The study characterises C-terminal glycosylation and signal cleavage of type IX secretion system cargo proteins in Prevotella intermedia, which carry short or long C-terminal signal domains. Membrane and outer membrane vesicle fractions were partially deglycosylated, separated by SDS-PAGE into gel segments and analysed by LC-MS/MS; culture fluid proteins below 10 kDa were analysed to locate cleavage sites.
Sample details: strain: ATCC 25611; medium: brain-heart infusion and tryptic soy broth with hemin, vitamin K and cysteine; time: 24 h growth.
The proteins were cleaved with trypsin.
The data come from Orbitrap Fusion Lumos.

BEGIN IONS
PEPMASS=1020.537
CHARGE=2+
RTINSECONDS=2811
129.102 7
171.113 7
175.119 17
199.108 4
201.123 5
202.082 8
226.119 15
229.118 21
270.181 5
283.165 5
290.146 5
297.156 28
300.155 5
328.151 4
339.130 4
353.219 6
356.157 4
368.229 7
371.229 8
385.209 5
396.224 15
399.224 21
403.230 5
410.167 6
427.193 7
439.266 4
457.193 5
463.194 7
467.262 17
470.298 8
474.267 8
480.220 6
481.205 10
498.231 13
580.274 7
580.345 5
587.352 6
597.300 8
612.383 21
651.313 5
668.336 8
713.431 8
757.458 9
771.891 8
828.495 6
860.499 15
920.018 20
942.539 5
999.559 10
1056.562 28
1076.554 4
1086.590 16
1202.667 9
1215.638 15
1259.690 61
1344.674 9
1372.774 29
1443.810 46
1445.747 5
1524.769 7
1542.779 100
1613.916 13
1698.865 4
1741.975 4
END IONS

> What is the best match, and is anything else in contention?
VELGVPTEESGNAGLLAIDR 99%

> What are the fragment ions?
m/z 1542.779: y15
m/z 399.224: b4
m/z 229.118: b2
m/z 175.119: y1
m/z 1086.590: y11
m/z 1215.638: y12
m/z 999.559: y10
m/z 757.458: y7
m/z 1344.674: y13
m/z 771.891: y15 2+
m/z 371.229: a4
m/z 474.267: y4
m/z 1524.769: y15-H2O
m/z 587.352: y5
m/z 828.495: y8
m/z 300.155: int ELG
m/z 201.123: a2
m/z 290.146: y2
m/z 403.230: y3
m/z 942.539: y9
m/z 270.181: int LGV
m/z 457.193: int PTEE
m/z 328.151: int PTE
m/z 1698.865: y17

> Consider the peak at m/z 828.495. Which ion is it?
The peak at m/z 828.495 is the ion y8, which here means the last 8 residues (AGLLAIDR), charge 1+.

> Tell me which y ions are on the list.
y1, y2, y3, y4, y5, y7, y8, y9, y10, y11, y12, y13, y15 and y17.